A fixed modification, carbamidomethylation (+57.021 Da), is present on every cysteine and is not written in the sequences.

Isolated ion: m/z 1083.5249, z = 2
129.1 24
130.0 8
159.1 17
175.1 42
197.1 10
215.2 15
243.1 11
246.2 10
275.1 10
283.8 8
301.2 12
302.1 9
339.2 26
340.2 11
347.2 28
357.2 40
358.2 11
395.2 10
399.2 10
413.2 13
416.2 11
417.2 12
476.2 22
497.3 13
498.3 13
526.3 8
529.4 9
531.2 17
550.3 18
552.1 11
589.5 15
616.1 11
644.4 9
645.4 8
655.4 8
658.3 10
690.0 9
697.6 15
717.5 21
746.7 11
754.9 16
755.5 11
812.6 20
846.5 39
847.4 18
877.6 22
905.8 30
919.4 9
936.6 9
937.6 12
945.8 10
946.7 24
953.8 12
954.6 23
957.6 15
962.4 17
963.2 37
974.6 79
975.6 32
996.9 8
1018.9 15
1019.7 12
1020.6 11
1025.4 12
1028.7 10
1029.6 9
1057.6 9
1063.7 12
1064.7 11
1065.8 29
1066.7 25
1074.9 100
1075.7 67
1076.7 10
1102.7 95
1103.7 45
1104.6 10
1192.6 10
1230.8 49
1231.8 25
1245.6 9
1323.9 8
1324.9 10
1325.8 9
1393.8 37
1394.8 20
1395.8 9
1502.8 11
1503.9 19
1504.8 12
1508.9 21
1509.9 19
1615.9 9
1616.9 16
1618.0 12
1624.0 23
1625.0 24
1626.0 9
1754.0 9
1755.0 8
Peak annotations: 175.1 -> y1 | 246.2 -> y2 | 347.2 -> y3 | 476.2 -> y4 | 589.5 -> y5 | 717.5 -> y6 | 846.5 -> y7 | 974.6 -> y8 | 1102.7 -> y9 | 1230.8 -> y10 | 616.1 -> y10++ | 1393.8 -> y11 | 697.6 -> y11++ | 1508.9 -> y12 | 754.9 -> y12++ | 1624.0 -> y13 | 812.6 -> y13++ | 905.8 -> y14++ | 243.1 -> b2 | 357.2 -> b3 | 658.3 -> b5 | 1192.6 -> b9 | 339.2 -> b3-H2O | 526.3 -> b4-NH3 | 919.4 -> b7-NH3 | 215.2 -> a2 | 1074.9 -> parent-H2O++ | 159.1 -> immonium W | 358.2 -> b3 13C | 847.4 -> y7 13C | 975.6 -> y8 13C | 1103.7 -> y9 13C | 1231.8 -> y10 13C | 1394.8 -> y11 13C | 1509.9 -> y12 13C | 1625.0 -> y13 13C
Possible sequences:
* ELNWDDYKKQEQLETAR	99%
Modifications: none
Calculated mass: 2165.0389 Da
Mass error: -1.7 ppm
Explained intensity: 54%
Backbone bonds with an ion: 15 of 16
Observed mass: 2165.035 Da
Residues the ladder does not order: E1-L2

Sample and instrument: Digestion was done with trypsin. Instrument of acquisition: Orbitrap Eclipse. Expect fragment mass errors of up to 0.5 m/z.